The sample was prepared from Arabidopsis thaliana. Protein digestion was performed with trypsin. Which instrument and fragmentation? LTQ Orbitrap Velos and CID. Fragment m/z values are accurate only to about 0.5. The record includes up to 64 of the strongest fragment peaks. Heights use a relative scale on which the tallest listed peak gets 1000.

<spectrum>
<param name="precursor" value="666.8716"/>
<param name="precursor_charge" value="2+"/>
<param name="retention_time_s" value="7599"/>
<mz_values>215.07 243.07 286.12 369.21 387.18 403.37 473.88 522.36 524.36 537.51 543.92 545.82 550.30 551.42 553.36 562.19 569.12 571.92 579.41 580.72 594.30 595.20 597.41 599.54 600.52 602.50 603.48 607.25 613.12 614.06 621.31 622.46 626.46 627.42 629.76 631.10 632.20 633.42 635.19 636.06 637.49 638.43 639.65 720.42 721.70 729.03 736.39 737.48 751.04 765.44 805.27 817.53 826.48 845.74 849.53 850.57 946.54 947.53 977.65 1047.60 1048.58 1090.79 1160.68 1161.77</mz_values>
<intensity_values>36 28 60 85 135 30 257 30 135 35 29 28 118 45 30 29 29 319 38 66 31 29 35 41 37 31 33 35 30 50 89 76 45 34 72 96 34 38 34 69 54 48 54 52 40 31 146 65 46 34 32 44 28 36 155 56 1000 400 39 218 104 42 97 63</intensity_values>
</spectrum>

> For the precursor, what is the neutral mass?
1331.729 Da, the result of (m/z minus 1.00728) times 2.

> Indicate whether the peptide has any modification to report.
No, none.

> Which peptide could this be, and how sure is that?
- TALTPLWFLDR - 99%

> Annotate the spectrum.
403.37 is y3; 550.30 is y4; 736.39 is y5; 849.53 is y6; 946.54 is y7; 473.88 is y7²⁺; 1047.60 is y8; 524.36 is y8²⁺; 1160.68 is y9; 286.12 is b3; 387.18 is b4; 597.41 is b6; 571.92 is y9-H2O²⁺; 369.21 is b4-H2O; 579.41 is b6-H2O; 765.44 is b7-H2O; 551.42 is y4 13C; 737.48 is y5 13C; 850.57 is y6 13C; 947.53 is y7 13C; 1048.58 is y8 13C; 1161.77 is y9 13C

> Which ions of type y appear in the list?
y3, y4, y5, y6, y7, y8 and y9.